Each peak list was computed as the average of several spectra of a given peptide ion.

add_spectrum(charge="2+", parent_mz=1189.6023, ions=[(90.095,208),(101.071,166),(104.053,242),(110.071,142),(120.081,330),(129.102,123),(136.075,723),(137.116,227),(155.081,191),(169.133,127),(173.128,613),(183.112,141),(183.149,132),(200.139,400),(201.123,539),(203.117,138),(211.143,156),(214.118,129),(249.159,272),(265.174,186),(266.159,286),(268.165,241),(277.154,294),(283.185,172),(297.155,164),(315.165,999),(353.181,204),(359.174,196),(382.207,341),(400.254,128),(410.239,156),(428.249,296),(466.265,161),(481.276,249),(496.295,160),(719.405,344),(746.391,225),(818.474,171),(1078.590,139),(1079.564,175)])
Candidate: SINLMEMPGLNVGYLSYNVQK[+8.0142] - 0.90
Modifications: a heavy SILAC label on K21 | Protein: Dipeptide-binding protein (dppA, P23847) | Residues: 281-301
Marked peaks: b3 at 315.165, imm(Y) at 136.075, a2 at 173.128, b2 at 201.123, int PGLN at 382.207, b4 at 428.249, int YL at 277.154, y2-NH3 at 266.159, int YL-CO at 249.159, int PGLNV at 481.276, imm(M) at 104.053, int PGL at 268.165, y1-H2O at 137.116, y6 at 746.391, int NLM at 359.174, int PG at 155.081, y2-H2O at 265.174, y9 at 1079.564, y2 at 283.185, imm(Q) at 101.071, b3-H2O at 297.155, y4 at 496.295, b4-H2O at 410.239, b2-H2O at 183.112, int NV at 214.118, a4 at 400.254

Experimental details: Organism: Escherichia coli. MS2 fragmentation method: HCD.